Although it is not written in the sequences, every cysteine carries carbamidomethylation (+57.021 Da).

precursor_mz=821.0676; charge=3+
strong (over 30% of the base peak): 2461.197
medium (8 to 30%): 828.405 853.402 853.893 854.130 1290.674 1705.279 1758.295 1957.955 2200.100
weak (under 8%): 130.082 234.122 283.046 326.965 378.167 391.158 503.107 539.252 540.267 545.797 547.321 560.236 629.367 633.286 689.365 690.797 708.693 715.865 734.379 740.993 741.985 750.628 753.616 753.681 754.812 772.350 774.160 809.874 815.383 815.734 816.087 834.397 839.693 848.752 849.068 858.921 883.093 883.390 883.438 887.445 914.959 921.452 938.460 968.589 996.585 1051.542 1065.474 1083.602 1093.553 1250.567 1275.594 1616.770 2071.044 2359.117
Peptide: NFEIEIVENSGHPVYLDQTEK
Certainty: 90%
Lower-ranked matches: n/a
Chemical formula: C109H165N27O38; Calculated monoisotopic mass: 2460.1809 Da; Explained intensity: 45%; Cleavages seen: 6 of 20; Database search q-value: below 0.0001; Organism: Cuniculiplasma divulgatum; Measured neutral mass: 2460.181 Da
Peaks accounted for: 234.122 -> a2 | 391.158 -> b3 | 633.286 -> b5 | 815.383 -> prec-NH3(3+) | 828.405 -> b7-NH3 | 914.959 -> y16(2+) | 921.452 -> b16(2+) | 1616.770 -> y14 | 1957.955 -> y17 | 2071.044 -> y18 | 2200.100 -> y19 | 2461.197 -> prec

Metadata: The biological source of the sample is Cuniculiplasma divulgatum. The study asks how the acidophilic archaeon Cuniculiplasma divulgatum responds to a short cold shock. Triplicate exponential cultures grown at 37 °C were split; one half was placed at 0 °C for 3 h while the other half stayed at 37 °C, and intracellular proteomes were compared by label-free quantification. Experimental condition: strain: S5 (JCM 30642T); material: cells; medium: modified DSMZ medium 88. The digestion used trypsin.